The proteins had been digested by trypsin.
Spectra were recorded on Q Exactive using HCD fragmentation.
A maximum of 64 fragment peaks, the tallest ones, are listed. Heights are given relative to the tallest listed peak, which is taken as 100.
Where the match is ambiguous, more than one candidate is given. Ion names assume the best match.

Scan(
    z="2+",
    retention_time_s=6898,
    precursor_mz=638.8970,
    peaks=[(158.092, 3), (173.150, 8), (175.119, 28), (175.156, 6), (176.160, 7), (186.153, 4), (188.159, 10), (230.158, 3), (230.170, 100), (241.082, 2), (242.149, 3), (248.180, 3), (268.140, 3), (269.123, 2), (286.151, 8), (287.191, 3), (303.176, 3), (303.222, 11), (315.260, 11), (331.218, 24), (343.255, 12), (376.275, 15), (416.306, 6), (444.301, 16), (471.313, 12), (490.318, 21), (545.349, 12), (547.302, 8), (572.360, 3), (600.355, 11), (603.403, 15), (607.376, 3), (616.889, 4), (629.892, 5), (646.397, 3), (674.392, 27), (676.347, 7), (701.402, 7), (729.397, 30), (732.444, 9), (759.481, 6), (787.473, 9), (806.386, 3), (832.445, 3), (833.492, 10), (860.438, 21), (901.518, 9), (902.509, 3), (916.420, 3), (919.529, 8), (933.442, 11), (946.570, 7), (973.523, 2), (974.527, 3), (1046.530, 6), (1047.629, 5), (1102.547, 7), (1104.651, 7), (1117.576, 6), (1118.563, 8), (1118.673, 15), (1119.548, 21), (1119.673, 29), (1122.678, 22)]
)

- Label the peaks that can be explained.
  whole tag: 230.170
a1: 303.222
b1: 331.218
y1: 376.275
a2: 416.306
b2: 444.301
y2: 490.318
b3: 545.349
y3: 603.403
precursor-H2O²⁺: 629.892
a4: 646.397
b4: 674.392
y4: 732.444
a5: 759.481
b5: 787.473
y5: 833.492
b6: 901.518
y6: 946.570

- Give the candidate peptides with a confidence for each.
  [+229.1629]-TLTELNK[+229.1629]
Confidence in the match: almost certain, 99%
Probably mixed in: [+229.1629]-LQEEMLQR/2 at m/z 638.35, with y1 175.119, y2 303.176, b2 471.313, y4 547.302, b3 600.355, y5 676.347, b4 729.397, b5 860.438, y7 933.442, b6 973.523